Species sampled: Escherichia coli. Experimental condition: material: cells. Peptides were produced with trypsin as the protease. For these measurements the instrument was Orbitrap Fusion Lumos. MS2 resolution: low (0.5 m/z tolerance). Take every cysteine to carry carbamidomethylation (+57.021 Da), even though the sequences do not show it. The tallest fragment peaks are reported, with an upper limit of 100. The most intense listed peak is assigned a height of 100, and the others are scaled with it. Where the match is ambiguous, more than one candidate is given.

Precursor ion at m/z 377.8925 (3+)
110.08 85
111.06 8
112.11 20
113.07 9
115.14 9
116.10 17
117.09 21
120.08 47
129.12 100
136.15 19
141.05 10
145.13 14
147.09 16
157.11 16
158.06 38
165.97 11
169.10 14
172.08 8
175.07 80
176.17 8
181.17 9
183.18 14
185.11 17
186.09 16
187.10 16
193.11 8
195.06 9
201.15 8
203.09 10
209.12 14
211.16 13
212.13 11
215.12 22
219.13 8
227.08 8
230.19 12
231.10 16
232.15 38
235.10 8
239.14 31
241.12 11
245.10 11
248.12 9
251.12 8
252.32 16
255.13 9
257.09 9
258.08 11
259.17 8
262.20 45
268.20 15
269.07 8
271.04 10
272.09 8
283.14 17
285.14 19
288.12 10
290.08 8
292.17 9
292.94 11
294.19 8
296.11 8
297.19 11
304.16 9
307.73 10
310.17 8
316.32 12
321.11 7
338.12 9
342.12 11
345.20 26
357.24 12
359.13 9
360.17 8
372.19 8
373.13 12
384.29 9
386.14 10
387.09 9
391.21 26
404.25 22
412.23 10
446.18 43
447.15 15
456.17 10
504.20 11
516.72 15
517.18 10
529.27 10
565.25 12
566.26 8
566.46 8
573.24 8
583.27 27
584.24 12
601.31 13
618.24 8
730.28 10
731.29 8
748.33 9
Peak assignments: y(1) +R = 175.07, y(2) +S = 262.20, y(3) +E = 391.21, y(4) +I = 504.20, y(5) +P = 601.31, y(6) +F = 748.33, b(3) +VKR = 384.29, imm F = 120.08
Peptide call: VKRFPIESR (secure)
Theoretical neutral mass: 1130.6560 Da | Intensity explained: 15% | Cleavages seen: 6 of 8 | Precursor neutral mass: 1130.656 Da